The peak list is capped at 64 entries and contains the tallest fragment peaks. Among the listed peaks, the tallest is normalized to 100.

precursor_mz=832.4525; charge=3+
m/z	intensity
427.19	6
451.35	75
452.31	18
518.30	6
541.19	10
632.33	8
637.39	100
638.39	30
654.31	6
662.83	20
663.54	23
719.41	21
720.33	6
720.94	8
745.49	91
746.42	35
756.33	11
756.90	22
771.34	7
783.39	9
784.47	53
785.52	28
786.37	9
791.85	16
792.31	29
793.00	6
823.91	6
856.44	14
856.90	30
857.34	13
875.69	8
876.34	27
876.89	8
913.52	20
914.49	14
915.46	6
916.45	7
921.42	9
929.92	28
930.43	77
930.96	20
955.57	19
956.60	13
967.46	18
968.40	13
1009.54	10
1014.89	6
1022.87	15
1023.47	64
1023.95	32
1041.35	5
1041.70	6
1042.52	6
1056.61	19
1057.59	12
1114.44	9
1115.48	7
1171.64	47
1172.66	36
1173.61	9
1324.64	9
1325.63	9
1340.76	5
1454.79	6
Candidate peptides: {"(+304.21)-NVNLPLTDPADGAEFWK(+304.21)": "confident, 99%"}
Modified residues: a TMTpro tag on the N-terminus and a TMTpro tag on K17
Formula: C102[13C]14H177N23[15N]4O33
Error: +0.1 ppm
Backbone bonds with an ion: 12 of 16
From protein: Tyrosine specific protein phosphatases domain-containing protein (KY5_7145c, A0A291QL24)
Position in protein: 85-101
Observed mass: 2494.336 Da
Order not shown by the fragments: N1-V2, P5-L6, P9-D11
Ions assigned: 451.35: y1+, 452.31: y1+ isotope, 518.30: b2+, 632.33: b3+, 637.39: y2+, 638.39: y2+ isotope, 662.83: y9++, 745.49: b4+, 746.42: b4+ isotope, 756.90: b12++, 771.34: y11++, 784.47: y3+, 785.52: y3+ isotope, 792.31: b13++, 856.90: b14++, 876.34: y13++, 913.52: y4+, 914.49: y4+ isotope, 930.43: b15++, 955.57: b6+, 956.60: b6+ isotope, 967.46: y5-NH3+, 968.40: y5-NH3+ isotope, 1023.47: b16++, 1041.70: y6+, 1056.61: b7+, 1057.59: b7+ isotope, 1171.64: b8+, 1172.66: b8+ isotope, 1324.64: y9+, 1325.63: y9+ isotope, 1454.79: b11+

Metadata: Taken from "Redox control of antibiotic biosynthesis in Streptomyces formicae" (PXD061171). The sample was taken from Streptomyces formicae. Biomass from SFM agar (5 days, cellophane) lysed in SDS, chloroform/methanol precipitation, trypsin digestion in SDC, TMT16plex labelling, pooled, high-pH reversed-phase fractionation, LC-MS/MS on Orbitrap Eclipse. Conditions of this sample: material: whole-cell biomass; medium: SFM agar; time: 5 days growth. Peptides were produced with trypsin as the protease. The fragmentation method was CID, and the measurements were made on Orbitrap Eclipse. Fragments were measured at unit resolution, so match them within 0.5 m/z.